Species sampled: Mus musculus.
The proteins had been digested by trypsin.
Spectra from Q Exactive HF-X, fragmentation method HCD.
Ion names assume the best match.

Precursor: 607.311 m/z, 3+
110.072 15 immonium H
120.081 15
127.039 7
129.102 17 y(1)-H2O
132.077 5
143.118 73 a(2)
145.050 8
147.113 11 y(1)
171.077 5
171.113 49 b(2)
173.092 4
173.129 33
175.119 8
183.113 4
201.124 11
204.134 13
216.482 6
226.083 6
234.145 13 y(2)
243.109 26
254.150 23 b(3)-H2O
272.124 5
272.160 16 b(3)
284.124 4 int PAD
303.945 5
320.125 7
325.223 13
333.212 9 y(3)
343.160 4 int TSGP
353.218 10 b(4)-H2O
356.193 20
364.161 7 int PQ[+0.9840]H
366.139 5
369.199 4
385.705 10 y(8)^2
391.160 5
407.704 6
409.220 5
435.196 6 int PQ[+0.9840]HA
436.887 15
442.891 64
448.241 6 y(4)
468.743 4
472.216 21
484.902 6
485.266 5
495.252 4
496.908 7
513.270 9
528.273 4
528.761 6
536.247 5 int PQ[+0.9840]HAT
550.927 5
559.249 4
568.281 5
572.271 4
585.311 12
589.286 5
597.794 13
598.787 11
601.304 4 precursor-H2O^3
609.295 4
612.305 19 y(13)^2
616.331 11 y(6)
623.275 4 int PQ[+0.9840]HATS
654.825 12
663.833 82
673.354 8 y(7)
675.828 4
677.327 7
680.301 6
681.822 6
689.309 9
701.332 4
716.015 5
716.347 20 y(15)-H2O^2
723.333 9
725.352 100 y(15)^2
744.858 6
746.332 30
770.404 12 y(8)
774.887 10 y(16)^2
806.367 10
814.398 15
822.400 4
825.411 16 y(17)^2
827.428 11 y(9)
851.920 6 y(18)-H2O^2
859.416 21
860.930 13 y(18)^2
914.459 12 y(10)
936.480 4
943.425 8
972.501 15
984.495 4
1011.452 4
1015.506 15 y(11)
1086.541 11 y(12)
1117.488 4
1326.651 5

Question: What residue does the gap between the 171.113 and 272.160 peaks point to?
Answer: The gap is 101.047, which matches threonine (T), residue mass 101.048.

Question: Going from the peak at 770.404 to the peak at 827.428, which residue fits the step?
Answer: The gap comes to 57.024. The residue that fits is glycine (G), residue mass 57.021.

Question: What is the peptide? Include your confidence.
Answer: VATVPQ[+0.9840]HATSGPGPADVSK
Confidence: almost certain

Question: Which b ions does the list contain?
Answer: b2 and b3.

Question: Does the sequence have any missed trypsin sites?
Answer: Count: 0.

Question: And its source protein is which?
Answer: Filamin-A (Flna, Q8BTM8), residues 2541 to 2559.